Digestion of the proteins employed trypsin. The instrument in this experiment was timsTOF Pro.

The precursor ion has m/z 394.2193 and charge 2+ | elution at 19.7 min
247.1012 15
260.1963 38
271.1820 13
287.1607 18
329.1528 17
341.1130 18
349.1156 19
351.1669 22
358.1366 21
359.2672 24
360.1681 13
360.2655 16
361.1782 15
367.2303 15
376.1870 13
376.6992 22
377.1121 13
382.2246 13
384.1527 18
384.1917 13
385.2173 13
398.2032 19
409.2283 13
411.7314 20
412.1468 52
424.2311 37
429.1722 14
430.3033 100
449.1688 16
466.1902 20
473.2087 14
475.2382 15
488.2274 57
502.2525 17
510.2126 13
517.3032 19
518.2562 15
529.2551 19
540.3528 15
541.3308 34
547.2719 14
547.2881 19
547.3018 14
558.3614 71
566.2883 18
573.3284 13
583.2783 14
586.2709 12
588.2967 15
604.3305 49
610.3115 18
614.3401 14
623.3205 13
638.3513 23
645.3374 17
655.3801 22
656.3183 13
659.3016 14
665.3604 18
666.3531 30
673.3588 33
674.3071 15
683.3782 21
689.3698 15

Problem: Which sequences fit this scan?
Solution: DNQAVIK
How sure: fairly confident

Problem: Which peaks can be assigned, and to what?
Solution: 260.20 y2 | 341.11 b3-NH3 | 358.14 b3 | 359.27 y3 | 385.22 p-H2O(2+) | 412.15 b4-NH3 | 429.17 b4 | 430.30 y4 | 541.33 y5-NH3 | 558.36 y5 | 623.32 b6-H2O | 655.38 y6-NH3

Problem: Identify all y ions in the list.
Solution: y2, y3, y4 and y5.

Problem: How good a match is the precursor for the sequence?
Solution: The mass error is +0.6 ppm, as the calculated m/z is 394.2191.

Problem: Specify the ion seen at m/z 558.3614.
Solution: m/z 558.3614 = y5; the last 5 residues (QAVIK), charge 1+.

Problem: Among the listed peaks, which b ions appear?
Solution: b3 and b4.